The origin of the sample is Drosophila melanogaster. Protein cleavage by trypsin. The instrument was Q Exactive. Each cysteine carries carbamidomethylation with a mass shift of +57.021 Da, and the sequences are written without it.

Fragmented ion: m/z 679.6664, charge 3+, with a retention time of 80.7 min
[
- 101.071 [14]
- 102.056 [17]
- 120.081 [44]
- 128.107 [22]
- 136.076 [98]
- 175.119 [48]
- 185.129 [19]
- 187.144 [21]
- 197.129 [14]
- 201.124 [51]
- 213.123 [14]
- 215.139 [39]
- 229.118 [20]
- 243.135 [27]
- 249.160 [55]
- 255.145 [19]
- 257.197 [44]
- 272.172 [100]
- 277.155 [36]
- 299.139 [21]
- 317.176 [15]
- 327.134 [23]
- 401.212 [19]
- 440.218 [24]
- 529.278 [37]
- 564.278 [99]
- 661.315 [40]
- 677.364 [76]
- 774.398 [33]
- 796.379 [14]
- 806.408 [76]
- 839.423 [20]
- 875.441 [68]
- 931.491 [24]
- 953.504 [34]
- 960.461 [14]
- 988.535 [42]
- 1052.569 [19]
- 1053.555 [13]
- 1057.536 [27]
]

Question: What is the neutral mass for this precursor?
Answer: Mass (neutral) 2035.977 Da, computed as (m/z − 1.00728) × 3.

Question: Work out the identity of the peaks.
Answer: imm. E at 102.056; imm. Y at 136.076; y1 at 175.119; int. TL-CO at 187.144; int. TL-H2O at 197.129; int. TL at 215.139; int. LE at 243.135; a2 at 249.160; y2-NH3 at 255.145; y2 at 272.172; b2 at 277.155; int. YY-CO at 299.139; int. YY at 327.134; y3 at 401.212; b3 at 440.218; y4 at 564.278; y11(2+) at 661.315; y5 at 677.364; y6 at 806.408

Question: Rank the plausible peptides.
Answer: IYYYLEDGTLEIYEPR, 99%

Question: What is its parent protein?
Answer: FI06517p (CG8959-RA, C1C543), residues 136 to 151 (shared; other genes: 2).

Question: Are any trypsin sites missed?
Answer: No site was missed.

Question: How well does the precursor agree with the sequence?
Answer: m/z calculated: 679.6666. Resulting error: -0.2 ppm.